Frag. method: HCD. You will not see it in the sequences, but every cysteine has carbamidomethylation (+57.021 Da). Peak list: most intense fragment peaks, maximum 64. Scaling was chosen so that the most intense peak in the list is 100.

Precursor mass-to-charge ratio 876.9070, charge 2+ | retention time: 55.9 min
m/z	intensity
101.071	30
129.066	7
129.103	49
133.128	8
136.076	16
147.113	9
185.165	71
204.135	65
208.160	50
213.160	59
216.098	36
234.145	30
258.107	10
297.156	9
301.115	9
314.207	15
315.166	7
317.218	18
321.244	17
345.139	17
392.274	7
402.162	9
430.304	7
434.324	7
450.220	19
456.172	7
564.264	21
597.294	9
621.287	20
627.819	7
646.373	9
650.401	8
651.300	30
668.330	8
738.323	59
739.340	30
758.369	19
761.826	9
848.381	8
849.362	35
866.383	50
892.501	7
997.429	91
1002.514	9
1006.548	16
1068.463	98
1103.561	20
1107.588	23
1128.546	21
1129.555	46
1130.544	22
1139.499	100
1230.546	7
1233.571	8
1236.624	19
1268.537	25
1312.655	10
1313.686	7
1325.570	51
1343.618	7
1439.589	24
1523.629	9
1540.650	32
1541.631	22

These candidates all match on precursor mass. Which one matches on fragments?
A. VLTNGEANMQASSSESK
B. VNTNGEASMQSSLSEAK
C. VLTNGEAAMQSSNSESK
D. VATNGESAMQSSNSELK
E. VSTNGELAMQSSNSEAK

Choose C, VLTNGEAAMQSSNSESK. The number of matched b and y ions is 11 for A, 2 for B, 16 for C, 1 for D and 1 for E.

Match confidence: 99%
Fragment matches: 101.071 is imm. Q, 129.103 is y1-18, 147.113 is y1, 185.165 is a2, 213.160 is b2, 216.098 is internal TN, 234.145 is y2, 258.107 is internal GEA, 301.115 is internal NGE, 314.207 is b3, 402.162 is internal TNGE, 450.220 is y4, 564.264 is y5, 597.294 is b6-17, 651.300 is y6, 668.330 is b7-17, 738.323 is y7, 761.826 is y15-18(2+), 848.381 is y8-18, 849.362 is y8-17, 866.383 is y8, 997.429 is y9, 1068.463 is y10, 1139.499 is y11, 1268.537 is y12, 1325.570 is y13, 1439.589 is y14, 1523.629 is y15-17, 1540.650 is y15